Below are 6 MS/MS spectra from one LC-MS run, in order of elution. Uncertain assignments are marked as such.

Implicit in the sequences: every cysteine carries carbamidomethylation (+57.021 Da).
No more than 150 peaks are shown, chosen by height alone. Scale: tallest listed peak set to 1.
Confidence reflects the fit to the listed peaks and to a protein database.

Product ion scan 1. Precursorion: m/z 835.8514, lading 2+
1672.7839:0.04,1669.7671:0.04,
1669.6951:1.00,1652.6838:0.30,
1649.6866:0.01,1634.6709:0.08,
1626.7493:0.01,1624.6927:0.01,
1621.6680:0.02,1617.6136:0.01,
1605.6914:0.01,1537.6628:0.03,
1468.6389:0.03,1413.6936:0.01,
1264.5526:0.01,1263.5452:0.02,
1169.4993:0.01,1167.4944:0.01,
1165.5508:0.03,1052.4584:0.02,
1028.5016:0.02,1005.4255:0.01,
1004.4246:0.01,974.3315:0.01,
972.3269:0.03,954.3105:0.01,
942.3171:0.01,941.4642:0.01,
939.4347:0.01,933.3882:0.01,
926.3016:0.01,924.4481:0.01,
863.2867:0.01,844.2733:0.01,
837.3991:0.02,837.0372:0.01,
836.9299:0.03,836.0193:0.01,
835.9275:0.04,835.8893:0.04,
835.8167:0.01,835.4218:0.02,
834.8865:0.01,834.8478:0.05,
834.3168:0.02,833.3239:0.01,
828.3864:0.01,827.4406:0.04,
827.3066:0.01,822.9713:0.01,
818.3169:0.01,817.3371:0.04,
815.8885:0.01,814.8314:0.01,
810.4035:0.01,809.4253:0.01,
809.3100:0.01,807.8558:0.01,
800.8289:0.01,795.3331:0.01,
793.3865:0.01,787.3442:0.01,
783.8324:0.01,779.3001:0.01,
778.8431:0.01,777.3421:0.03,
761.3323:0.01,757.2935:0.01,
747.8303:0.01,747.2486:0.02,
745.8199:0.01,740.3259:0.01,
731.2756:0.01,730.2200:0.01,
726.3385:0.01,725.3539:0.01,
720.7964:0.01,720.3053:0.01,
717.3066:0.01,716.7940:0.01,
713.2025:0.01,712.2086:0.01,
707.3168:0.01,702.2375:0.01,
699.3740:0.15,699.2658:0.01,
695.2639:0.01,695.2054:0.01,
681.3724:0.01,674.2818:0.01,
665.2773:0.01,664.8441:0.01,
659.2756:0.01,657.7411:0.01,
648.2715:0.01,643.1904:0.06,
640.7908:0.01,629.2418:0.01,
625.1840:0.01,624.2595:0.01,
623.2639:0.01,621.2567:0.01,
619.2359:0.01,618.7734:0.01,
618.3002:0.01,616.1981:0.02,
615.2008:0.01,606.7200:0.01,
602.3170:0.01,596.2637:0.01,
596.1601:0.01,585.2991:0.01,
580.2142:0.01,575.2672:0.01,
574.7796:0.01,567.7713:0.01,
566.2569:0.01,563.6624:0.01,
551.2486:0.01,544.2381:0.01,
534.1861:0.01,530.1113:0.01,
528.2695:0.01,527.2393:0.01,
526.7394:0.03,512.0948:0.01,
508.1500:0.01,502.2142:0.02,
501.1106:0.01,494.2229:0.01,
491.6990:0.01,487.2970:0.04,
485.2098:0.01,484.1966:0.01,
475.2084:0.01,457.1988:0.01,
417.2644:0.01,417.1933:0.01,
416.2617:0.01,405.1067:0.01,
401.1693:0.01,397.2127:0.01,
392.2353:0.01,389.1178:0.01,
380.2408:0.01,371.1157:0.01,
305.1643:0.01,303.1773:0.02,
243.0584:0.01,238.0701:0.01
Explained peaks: 303.18 (y2 +QR); 416.26 (y3 +I); 487.30 (y4 +A); 602.32 (y5 +D); 699.37 (y6 +P); 827.44 (y7 +Q); 941.46 (y8 +N); 1028.50 (y9 +S); 640.79 (y11^2 +D[+23.9581]L); 1468.64 (y13 +GM); 530.11 (b5); 643.19 (b6 +L); 730.22 (b7 +S); 844.27 (b8 +N); 972.33 (b9 +Q); 585.30 (y5-NH3); 681.37 (y6-H2O); 809.43 (y7-H2O); 810.40 (y7-NH3); 924.45 (y8-NH3); 1263.55 (y11-NH3); 1537.66 (y14-H2O); 512.09 (b5-H2O); 625.18 (b6-H2O); 712.21 (b7-H2O); 954.31 (b9-H2O); 615.20 (a6); 1264.55 (y11-NH3 iso1)
Best hit: DSGMDLSNQPDAIQR and an aluminium ion in place of three protons (+23.958 Da), position not fixed by the fragments
Confidence: fairly confident, 90%

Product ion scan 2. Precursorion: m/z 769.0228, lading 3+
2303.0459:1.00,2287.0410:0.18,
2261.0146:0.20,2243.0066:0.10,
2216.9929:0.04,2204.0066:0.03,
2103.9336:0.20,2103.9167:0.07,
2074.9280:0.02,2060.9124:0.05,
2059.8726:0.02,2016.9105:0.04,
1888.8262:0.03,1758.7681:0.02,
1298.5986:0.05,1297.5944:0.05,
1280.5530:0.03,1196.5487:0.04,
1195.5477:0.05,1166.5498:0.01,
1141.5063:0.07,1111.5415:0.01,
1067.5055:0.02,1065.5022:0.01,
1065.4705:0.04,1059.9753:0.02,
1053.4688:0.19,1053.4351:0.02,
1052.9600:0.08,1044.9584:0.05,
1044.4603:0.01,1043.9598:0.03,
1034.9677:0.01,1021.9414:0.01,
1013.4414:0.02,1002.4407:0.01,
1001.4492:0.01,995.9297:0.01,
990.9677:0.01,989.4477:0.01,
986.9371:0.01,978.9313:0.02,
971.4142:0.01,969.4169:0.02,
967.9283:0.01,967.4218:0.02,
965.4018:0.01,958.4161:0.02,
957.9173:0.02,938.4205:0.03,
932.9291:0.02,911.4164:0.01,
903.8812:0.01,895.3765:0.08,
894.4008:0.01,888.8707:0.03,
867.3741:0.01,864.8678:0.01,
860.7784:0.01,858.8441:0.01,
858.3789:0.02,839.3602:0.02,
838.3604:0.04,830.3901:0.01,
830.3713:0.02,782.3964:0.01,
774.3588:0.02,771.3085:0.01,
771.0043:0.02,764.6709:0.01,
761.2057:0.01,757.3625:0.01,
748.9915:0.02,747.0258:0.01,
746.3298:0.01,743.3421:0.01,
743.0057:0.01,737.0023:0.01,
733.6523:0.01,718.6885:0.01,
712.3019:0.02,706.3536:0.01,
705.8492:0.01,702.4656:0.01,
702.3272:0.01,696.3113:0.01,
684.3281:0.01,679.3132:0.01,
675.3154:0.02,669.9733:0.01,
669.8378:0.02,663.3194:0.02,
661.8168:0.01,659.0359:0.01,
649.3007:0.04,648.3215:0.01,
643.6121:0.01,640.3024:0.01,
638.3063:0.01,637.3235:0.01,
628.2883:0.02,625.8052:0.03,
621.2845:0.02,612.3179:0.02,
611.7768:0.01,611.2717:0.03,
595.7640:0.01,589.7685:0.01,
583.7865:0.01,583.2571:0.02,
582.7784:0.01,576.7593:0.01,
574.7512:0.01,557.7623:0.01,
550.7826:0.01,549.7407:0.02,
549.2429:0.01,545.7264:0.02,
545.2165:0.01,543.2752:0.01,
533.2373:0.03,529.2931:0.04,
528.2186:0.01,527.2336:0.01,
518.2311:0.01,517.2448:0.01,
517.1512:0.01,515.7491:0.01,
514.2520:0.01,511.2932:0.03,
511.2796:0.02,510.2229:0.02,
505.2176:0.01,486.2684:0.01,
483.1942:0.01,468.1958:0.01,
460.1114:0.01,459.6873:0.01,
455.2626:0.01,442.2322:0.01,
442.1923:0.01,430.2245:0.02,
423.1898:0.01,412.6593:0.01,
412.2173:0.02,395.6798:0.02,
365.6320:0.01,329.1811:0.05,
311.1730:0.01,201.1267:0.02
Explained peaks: nothing assigned
Best hit: no confident match

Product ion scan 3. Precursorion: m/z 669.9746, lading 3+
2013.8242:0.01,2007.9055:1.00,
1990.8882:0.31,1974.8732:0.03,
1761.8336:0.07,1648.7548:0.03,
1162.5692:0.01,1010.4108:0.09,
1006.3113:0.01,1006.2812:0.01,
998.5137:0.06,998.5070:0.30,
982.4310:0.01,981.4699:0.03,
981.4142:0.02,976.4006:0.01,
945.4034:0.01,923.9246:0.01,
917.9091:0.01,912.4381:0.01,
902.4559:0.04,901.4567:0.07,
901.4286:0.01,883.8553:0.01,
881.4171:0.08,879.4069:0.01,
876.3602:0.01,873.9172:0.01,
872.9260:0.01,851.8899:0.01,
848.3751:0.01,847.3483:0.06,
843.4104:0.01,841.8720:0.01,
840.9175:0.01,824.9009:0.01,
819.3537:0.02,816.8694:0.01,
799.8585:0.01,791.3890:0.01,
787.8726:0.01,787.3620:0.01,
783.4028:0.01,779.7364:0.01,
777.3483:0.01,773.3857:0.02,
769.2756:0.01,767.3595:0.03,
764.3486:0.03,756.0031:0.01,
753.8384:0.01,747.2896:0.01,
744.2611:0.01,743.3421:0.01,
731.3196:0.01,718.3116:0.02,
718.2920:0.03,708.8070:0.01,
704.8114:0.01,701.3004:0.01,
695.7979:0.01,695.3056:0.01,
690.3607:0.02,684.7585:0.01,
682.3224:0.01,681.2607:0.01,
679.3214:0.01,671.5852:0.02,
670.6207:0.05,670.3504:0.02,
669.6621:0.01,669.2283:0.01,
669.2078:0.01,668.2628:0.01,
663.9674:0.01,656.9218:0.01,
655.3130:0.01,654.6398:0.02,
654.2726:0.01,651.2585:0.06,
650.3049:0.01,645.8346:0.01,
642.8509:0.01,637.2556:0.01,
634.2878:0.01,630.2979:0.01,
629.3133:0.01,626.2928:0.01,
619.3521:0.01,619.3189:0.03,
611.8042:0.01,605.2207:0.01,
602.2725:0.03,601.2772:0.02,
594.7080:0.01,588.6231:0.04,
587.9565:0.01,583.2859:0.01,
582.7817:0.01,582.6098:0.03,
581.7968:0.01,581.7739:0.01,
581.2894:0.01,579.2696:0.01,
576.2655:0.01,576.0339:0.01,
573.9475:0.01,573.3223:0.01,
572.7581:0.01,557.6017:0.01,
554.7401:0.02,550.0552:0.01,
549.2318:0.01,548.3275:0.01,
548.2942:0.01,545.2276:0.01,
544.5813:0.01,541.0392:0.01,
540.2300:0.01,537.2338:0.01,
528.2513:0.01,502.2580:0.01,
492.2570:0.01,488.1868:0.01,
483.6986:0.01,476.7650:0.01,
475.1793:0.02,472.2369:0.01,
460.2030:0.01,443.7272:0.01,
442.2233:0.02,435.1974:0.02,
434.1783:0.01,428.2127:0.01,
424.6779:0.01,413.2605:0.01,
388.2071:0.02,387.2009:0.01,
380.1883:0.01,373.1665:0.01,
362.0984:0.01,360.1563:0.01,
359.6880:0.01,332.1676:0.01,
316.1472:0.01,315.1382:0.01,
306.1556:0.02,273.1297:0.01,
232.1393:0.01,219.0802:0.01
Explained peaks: 306.16 (y2 +MR); 435.20 (y3 +E); 619.32 (y5 +AI); 690.36 (y6 +A); 791.39 (y7 +T); 545.23 (b9^2); 695.31 (b12^2 +QTA); 787.36 (b14^2 +AI); 851.89 (b15^2 +E); 773.39 (y7-H2O); 387.20 (y7-H2O^2); 901.46 (y8-H2O); 998.51 (y9-H2O); 1162.57 (y10-NH3); 581.29 (y10-H2O^2); 581.77 (y10-NH3^2); 767.36 (y13-H2O^2); 1648.75 (y14-H2O); 1761.83 (y15-H2O); 881.42 (y15-H2O^2); 488.19 (b8-NH3^2); 651.26 (b11-NH3^2); 663.97 (precursor-H2O^3); 2007.91 (precursor); 360.16 (internal-MID); 373.17 (internal-KDE); 472.24 (internal-IDKD); 902.46 (y8-H2O iso1)
Best hit: N[-17.0265]MIDKDEYPQTAAIEMR
Confidence: doubtful, 35%

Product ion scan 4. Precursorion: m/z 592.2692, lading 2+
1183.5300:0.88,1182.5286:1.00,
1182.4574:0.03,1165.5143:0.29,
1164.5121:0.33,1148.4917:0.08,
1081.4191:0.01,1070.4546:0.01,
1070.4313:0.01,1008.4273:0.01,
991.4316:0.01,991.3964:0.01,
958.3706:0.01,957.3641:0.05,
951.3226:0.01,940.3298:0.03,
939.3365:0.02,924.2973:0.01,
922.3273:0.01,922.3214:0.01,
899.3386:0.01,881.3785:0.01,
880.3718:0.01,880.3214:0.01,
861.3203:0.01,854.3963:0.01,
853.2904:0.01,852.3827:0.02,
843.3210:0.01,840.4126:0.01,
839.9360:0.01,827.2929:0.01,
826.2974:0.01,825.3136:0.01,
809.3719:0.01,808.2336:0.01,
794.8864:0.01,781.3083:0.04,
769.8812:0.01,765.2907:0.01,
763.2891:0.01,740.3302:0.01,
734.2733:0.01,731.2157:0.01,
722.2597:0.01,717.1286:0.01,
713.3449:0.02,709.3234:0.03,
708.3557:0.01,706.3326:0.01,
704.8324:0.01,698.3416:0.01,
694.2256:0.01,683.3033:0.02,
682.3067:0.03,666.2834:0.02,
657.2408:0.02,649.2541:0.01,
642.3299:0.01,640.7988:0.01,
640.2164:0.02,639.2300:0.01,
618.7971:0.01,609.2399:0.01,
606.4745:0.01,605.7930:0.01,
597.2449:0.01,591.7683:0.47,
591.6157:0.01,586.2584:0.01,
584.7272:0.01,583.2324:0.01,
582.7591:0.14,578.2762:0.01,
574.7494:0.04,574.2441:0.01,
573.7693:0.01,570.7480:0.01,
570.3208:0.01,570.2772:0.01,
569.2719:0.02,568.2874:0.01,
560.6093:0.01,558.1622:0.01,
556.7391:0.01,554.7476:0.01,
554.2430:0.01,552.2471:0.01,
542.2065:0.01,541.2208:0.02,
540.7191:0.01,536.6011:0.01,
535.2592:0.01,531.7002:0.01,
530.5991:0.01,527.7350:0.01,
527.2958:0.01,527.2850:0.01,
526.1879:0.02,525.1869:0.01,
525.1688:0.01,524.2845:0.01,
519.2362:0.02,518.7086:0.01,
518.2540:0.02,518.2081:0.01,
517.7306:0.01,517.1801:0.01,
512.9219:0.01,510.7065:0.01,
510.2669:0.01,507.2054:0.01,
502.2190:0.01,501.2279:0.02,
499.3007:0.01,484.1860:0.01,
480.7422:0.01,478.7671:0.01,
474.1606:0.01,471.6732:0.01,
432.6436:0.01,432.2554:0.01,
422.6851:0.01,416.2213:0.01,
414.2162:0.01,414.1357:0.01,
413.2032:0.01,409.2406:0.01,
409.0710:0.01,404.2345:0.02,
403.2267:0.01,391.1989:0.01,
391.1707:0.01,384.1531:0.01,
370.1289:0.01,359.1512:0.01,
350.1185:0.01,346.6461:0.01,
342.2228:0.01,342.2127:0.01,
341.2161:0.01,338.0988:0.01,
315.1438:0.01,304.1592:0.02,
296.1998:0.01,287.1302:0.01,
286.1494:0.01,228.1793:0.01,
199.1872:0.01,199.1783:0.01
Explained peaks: 304.16 (y2 +ER); 403.23 (y3 +V); 518.25 (y4 +D); 657.24 (y5 +D[+23.9581]); 843.32 (y6 +W); 957.36 (y7 +N); 1070.45 (y8 +I); 341.22 (b3 +LIN); 527.30 (b4 +W); 666.28 (b5 +D[+23.9581]); 781.31 (b6 +D); 880.37 (b7 +V); 286.15 (y2-H2O); 287.13 (y2-NH3); 501.23 (y4-NH3); 639.23 (y5-H2O); 640.22 (y5-NH3); 825.31 (y6-H2O); 826.30 (y6-NH3); 939.34 (y7-H2O); 940.33 (y7-NH3); 510.27 (b4-NH3); 649.25 (b5-NH3); 763.29 (b6-H2O); 991.40 (b8-H2O); 199.18 (a2); 499.30 (a4); 852.38 (a7); 1183.53 (precursor); 881.38 (b7 iso1); 958.37 (y7 iso1)
Best hit: LINWDDVER with an aluminium ion in place of three protons (+23.958 Da); the site is not settled
Confidence: tentative, 40%

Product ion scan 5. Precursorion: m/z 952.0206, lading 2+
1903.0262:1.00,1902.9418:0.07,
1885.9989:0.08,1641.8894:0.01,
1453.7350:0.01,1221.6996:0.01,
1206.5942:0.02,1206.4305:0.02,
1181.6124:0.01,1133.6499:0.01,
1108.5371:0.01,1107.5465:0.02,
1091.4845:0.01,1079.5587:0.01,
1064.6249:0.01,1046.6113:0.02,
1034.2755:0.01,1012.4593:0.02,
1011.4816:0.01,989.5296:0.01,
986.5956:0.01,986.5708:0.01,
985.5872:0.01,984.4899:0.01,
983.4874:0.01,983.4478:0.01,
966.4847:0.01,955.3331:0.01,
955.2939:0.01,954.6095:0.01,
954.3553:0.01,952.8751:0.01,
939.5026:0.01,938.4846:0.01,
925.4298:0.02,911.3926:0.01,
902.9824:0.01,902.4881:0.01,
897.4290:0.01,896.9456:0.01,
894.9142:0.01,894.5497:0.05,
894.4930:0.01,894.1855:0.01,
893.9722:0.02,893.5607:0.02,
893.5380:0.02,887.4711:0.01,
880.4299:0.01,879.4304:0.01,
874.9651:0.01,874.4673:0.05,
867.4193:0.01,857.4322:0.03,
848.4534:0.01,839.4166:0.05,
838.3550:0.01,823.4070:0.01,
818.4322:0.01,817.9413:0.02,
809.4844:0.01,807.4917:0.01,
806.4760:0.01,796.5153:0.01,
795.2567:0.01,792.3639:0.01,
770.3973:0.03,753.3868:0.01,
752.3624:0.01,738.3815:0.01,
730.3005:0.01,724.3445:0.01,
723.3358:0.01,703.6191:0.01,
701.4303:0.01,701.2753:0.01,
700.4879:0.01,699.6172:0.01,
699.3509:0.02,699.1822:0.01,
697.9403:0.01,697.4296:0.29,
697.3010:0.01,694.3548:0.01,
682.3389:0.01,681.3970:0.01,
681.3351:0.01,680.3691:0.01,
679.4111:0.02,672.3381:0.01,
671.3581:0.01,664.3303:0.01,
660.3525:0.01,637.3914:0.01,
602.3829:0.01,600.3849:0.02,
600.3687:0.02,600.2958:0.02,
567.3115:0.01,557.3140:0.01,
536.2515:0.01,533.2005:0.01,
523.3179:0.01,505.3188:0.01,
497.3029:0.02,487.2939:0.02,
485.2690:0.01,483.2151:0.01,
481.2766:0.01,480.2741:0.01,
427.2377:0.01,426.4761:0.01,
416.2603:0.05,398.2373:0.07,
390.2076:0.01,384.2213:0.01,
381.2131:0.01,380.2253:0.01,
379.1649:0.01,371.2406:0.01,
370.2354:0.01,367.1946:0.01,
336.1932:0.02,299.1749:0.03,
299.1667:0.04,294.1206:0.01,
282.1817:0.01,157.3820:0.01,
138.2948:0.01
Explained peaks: nothing assigned
Best hit: unassigned

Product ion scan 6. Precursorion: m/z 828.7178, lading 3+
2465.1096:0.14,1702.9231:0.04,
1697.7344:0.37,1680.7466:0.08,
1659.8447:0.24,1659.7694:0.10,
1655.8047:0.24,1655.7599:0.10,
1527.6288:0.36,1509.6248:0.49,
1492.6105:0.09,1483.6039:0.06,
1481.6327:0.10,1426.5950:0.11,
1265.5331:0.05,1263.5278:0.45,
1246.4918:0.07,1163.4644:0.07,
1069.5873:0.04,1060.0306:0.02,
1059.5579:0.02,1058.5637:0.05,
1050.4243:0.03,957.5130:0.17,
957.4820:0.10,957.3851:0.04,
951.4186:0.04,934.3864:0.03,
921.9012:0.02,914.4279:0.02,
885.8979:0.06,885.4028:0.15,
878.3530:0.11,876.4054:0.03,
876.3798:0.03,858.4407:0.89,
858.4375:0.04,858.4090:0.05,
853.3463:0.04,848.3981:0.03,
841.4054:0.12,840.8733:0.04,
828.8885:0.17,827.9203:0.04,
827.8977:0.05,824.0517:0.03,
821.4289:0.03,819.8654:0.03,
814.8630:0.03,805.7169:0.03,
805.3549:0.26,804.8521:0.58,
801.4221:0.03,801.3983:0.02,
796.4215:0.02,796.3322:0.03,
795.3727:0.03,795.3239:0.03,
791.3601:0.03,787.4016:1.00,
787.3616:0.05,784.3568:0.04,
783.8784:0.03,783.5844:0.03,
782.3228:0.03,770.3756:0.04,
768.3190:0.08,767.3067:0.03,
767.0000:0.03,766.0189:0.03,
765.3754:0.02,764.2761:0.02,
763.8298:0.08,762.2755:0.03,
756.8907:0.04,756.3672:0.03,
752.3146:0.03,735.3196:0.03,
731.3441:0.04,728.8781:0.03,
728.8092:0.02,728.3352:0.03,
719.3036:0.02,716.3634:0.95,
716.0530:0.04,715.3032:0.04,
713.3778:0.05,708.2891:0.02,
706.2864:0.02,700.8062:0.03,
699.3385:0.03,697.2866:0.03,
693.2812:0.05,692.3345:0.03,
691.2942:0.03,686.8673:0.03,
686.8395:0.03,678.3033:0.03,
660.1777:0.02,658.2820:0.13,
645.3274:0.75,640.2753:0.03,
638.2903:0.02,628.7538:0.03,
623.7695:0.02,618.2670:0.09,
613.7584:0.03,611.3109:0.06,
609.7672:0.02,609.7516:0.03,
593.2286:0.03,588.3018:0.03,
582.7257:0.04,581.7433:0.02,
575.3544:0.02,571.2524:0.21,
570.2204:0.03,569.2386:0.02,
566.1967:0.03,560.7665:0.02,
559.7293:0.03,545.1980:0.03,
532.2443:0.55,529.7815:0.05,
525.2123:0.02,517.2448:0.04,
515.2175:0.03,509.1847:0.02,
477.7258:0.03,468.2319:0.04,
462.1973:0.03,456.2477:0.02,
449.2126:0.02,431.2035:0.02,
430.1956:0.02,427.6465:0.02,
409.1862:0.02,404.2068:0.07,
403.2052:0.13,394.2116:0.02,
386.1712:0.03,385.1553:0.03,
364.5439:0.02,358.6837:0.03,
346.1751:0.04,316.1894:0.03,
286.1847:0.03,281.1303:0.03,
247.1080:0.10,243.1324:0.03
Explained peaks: 403.21 (y3 +NNR); 532.24 (y4 +E); 645.33 (y5 +L); 716.36 (y6 +A); 358.68 (y6^2); 787.40 (y7 +A); 394.21 (y7^2); 858.44 (y8 +A); 957.51 (y9 +V); 1058.56 (y10 +T); 529.78 (y10^2); 611.31 (y11^2 +Y); 571.25 (b6); 658.28 (b7 +S); 715.30 (b8 +G); 878.35 (b9 +Y); 1050.42 (b11 +N[+0.9840]G); 1263.53 (b13 +NV); 1426.60 (b14 +Y); 1527.63 (b15 +T); 1697.73 (b17 +VA); 386.17 (y3-NH3); 515.22 (y4-NH3); 699.34 (y6-NH3); 770.38 (y7-NH3); 841.41 (y8-NH3); 795.37 (y15-NH3^2); 876.41 (y16-H2O^2); 640.28 (b7-H2O); 697.29 (b8-H2O); 1246.49 (b13-NH3); 1509.62 (b15-H2O); 243.13 (internal-LE); 404.21 (y3 iso1); 1059.56 (y10 iso1)
Best hit: GIDGPMSGYN[+0.9840]GNVYTVAAALENNR
Confidence: fairly confident, 90%
Modified residues: deamidation on N10; Molecular formula: C105H162N30O38S; Calculated monoisotopic mass: 2483.1387 Da; Precursor mass error: -2.9 ppm; Matched intensity: 56%; Cleavages seen: 14 of 23

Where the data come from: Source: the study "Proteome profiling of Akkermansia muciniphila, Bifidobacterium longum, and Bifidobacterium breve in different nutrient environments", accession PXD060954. Taxonomy: Akkermansia muciniphila ATCC BAA-835. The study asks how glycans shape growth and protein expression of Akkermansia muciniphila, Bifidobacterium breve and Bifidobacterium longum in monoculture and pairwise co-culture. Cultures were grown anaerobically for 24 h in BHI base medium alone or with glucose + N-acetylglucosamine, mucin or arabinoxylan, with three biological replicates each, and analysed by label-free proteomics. Cell pellets lysed in 8 M urea, reduced, FASP alkylation and trypsin digestion, C18 ZipTip desalting; nanoElute C18 (25 cm Aurora) separation on a timsTOF Pro in positive DDA-PASEF mode; spectral counting (NSAF) quantification. Experimental condition: strain: ATCC BAA-835; treatment: monoculture; medium: BHI base medium; material: cell pellet; time: 24 h. Digest: trypsin. The instrument used was timsTOF Pro.